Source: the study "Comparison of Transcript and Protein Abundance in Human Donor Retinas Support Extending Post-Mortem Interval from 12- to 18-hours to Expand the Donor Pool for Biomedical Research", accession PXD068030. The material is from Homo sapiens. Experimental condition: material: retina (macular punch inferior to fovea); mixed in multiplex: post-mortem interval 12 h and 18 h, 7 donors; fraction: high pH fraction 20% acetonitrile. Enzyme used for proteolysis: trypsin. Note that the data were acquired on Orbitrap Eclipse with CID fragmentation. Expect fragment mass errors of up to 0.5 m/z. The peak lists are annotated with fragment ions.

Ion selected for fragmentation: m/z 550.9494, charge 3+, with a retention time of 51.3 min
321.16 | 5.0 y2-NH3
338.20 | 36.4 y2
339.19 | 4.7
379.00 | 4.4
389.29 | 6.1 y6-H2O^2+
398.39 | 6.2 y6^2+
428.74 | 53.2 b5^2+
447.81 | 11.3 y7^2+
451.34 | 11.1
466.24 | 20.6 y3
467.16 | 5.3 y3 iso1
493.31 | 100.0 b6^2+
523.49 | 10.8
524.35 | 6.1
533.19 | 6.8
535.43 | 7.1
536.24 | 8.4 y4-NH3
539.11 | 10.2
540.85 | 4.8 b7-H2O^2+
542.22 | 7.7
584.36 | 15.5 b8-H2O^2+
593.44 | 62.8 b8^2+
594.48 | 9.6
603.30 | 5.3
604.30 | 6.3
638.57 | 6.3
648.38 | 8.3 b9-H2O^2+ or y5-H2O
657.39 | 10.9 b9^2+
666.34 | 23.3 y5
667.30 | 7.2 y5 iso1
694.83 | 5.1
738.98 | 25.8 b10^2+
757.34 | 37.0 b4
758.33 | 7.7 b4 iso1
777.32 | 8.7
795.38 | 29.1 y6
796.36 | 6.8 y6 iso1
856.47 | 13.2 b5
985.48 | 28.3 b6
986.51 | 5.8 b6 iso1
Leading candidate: (tmtpro)-SDSYVELSQYR - 99%
Mods: a TMTpro tag on the N-terminus
Molecular formula: C66[13C]7H112N16[15N]2O25
Precursor mass error: +2.6 ppm
Explained intensity: 83%
Bonds covered: 6 of 10
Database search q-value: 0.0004
Species: Homo sapiens
Residues the ladder does not order: S1-Y4, L7-S8